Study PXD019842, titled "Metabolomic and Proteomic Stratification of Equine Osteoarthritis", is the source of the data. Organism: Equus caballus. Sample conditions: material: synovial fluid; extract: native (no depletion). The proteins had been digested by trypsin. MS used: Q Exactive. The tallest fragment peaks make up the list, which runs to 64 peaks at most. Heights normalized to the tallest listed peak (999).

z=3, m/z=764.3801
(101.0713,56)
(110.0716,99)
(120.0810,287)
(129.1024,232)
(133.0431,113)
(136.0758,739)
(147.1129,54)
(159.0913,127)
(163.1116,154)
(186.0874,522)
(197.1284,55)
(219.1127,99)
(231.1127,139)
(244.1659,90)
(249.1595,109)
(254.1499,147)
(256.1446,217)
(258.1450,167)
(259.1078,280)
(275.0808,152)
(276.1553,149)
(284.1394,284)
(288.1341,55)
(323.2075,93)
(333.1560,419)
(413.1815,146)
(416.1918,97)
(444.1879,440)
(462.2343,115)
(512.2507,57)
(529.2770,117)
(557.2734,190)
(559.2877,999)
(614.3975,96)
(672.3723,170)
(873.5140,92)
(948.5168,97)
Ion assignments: y1+ +K at 147.1129, y2+ +E at 276.1553, y3+ +W at 462.2343, y4+ +P at 559.2877, y5+ +I at 672.3723, y7+ +YL at 948.5168, b2+ +(pyro)-QF at 259.1078, b4+ +GQ at 444.1879, b5+ +I at 557.2734, y1-H2O+ at 129.1024, y2-H2O+ at 258.1450, a2+ at 231.1127, a3+ at 288.1341, a4+ at 416.1918, a5+ at 529.2770, int(GQ) at 186.0874, int(PW-CO) at 256.1446, int(NC(cam)) at 275.0808, int(PW) at 284.1394, int(FGQ) at 333.1560, int(PWE) at 413.1815, immonium Q at 101.0713, immonium F at 120.0810, immonium C(cam) at 133.0431, immonium Y at 136.0758, immonium W at 159.0913
First choice: (pyro)-QFGQILNC(cam)NADVYLIPWEK (confident)
Molecular formula: C106H155N25O30S
Theoretical neutral mass: 2290.1092 Da
Intensity explained: 85%
Bonds covered: 9 of 18
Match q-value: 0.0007
Precursor neutral mass: 2290.118 Da
Order taken from the database: Q1-F2, G3-Q4, L6-V12, Y13-L14